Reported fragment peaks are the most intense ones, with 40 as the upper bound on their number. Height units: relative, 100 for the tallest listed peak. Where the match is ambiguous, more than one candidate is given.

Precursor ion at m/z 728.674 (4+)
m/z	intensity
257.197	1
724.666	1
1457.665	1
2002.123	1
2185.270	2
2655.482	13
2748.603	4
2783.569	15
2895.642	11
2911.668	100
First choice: KKQKQNRPIPQWIRMKTGNKIRY
Match confidence: 0.60
Annotated peaks:
- b2, 257.197
- y21, 2655.482
- y22, 2783.569
- precursor, 2911.668

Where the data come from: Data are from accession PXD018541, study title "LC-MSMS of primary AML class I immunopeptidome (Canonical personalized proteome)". Sampled organism(s): Homo sapiens. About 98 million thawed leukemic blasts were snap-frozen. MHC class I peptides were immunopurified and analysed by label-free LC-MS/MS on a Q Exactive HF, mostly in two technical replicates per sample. Sample details: material: leukemic blasts; clinical group: acute myeloid leukemia; extract: MHC class I peptides. The peptides were measured without protease digestion. Recorded on Q Exactive HF.